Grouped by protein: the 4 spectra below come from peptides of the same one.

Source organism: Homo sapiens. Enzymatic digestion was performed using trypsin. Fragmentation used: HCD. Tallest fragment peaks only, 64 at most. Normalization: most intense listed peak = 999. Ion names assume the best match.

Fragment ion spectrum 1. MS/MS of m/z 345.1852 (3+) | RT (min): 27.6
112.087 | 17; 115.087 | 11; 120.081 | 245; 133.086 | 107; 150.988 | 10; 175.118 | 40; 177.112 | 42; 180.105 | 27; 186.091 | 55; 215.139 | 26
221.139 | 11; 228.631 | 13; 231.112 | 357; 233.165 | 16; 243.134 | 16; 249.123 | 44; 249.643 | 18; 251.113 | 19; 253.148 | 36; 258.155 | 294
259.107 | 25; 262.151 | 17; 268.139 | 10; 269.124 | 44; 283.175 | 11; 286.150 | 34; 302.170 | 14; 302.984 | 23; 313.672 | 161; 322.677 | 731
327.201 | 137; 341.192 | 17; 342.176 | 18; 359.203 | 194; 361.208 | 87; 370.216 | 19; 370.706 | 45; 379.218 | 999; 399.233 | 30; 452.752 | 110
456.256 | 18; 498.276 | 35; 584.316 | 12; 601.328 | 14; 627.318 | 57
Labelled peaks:
  175.118 y1+ +R
  262.151 y2+ +S
  359.203 y3+ +P
  180.105 y3++
  258.155 y4++ +R
  322.677 y5++ +E
  379.218 y6++ +L
  253.148 y6+++
  452.752 y7++ +F
  302.170 y7+++
  341.192 y3-H2O+
  342.176 y3-NH3+
  498.276 y4-NH3+
  249.643 y4-NH3++
  627.318 y5-NH3+
  313.672 y5-H2O++
  370.216 y6-H2O++
  370.706 y6-NH3++
  259.107 b2-H2O+
  249.123 a2+
  215.139 int. LE-CO
  243.134 int. LE
  268.139 int. ER-H2O
  286.150 int. ER
  399.233 int. LER
  112.087 immonium R-NH3
  120.081 immonium F
Candidate: EFLERPSR, firm, 99%

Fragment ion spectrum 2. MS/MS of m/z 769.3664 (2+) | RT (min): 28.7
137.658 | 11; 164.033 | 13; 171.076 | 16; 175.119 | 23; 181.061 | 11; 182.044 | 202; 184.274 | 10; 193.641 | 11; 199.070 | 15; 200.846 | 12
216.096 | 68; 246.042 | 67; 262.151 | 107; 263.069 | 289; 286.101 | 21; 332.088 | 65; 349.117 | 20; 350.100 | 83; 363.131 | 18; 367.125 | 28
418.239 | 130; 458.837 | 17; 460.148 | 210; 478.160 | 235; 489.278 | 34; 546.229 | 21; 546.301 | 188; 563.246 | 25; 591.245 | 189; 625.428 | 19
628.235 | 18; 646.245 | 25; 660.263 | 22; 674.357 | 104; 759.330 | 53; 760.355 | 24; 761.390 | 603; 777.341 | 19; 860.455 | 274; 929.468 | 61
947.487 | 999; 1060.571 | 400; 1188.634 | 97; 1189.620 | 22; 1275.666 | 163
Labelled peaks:
  175.119 y1+ +R
  262.151 y2+ +S
  418.239 y4+ +GV
  489.278 y5+ +A
  546.301 y6+ +G
  674.357 y7+ +Q
  761.390 y8+ +S
  860.455 y9+ +V
  947.487 y10+ +S
  1060.571 y11+ +I
  1188.634 y12+ +Q
  1275.666 y13+ +S
  263.069 b2+ +DM(+15.99)
  350.100 b3+ +S
  478.160 b4+ +Q
  591.245 b5+ +I
  777.341 b7+ +SV
  929.468 y10-H2O+
  199.070 b2-CH4SO+
  286.101 b3-CH4SO+
  332.088 b3-H2O+
  460.148 b4-H2O+
  660.263 b6-H2O+
  759.330 b7-H2O+
  563.246 a5+
  760.355 precursor-H2O++
  216.096 int. SQ
  363.131 int. M(+15.99)SQ
Candidate: DM(+15.99)SQISVSQGAGVSR, firm, 99%

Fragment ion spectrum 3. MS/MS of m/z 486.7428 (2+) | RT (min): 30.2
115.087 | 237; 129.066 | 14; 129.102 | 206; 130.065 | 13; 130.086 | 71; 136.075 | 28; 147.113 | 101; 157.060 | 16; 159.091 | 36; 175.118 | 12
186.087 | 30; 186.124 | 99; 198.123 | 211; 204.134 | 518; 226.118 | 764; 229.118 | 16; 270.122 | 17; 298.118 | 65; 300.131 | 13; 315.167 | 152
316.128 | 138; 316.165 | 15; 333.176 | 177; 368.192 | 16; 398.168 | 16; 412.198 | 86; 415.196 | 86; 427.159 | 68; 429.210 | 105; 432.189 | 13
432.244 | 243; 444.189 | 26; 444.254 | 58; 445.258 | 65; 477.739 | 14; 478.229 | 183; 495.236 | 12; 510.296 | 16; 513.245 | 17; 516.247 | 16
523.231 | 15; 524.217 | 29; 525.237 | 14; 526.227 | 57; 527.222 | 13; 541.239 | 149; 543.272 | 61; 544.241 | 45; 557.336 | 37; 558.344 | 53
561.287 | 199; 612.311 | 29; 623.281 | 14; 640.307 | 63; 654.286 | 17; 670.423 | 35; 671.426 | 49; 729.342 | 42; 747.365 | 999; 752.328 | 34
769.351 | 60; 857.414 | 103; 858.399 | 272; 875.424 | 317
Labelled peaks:
  147.113 y1+ +K
  204.134 y2+ +G
  333.176 y3+ +E
  432.244 y4+ +V
  561.287 y5+ +E
  747.365 y6+ +W
  875.424 y7+ +Q
  226.118 b2+ +PQ
  412.198 b3+ +W
  541.239 b4+ +E
  640.307 b5+ +V
  769.351 b6+ +E
  129.102 y1-H2O+
  130.086 y1-NH3+
  186.124 y2-H2O+
  315.167 y3-H2O+
  543.272 y5-H2O+
  857.414 y7-H2O+
  858.399 y7-NH3+
  429.210 y7-H2O++
  523.231 b4-H2O+
  524.217 b4-NH3+
  623.281 b5-NH3+
  752.328 b6-NH3+
  198.123 a2+
  513.245 a4+
  612.311 a5+
  477.739 precursor-H2O++
  478.229 precursor-NH3++
  229.118 int. EV
  298.118 int. WE-H2O
  316.128 int. WE
  415.196 int. WEV
  444.189 int. QWE
  544.241 int. WEVE
  159.091 immonium W
Candidate: PQWEVEGK, firm, 99%

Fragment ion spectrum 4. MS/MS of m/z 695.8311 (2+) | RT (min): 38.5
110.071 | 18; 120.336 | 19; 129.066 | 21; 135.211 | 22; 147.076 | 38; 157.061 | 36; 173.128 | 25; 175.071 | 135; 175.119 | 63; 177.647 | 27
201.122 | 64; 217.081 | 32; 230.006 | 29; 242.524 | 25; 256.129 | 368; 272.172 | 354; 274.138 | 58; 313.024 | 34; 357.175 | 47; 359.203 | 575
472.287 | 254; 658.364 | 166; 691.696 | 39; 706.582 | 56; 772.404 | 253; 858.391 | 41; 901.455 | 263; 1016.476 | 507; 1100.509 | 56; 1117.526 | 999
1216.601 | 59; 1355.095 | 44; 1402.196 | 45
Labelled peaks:
  175.119 y1+ +R
  272.172 y2+ +P
  359.203 y3+ +S
  472.287 y4+ +L
  658.364 y5+ +W
  772.404 y6+ +N
  901.455 y7+ +E
  1016.476 y8+ +D
  1117.526 y9+ +T
  1216.601 y10+ +V
  175.071 b2+ +SS
  274.138 b3+ +V
  1100.509 y9-NH3+
  157.061 b2-H2O+
  256.129 b3-H2O+
  357.175 b4-H2O+
  147.076 a2+
  173.128 int. VT-CO
  201.122 int. VT
  217.081 int. TD
Candidate: SSVTDENWLSPR, firm, 99%

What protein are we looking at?
Nuclear factor of activated T-cells, cytoplasmic 3 (NFATC3, Q12968).

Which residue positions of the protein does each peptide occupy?
EFLERPSR (139-146), SSVTDENWLSPR (247-258), PQWEVEGK (642-649), DMSQISVSQGAGVSR (1043-1057).

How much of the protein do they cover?
They cover 4% of the protein, 43 of its 1075 residues.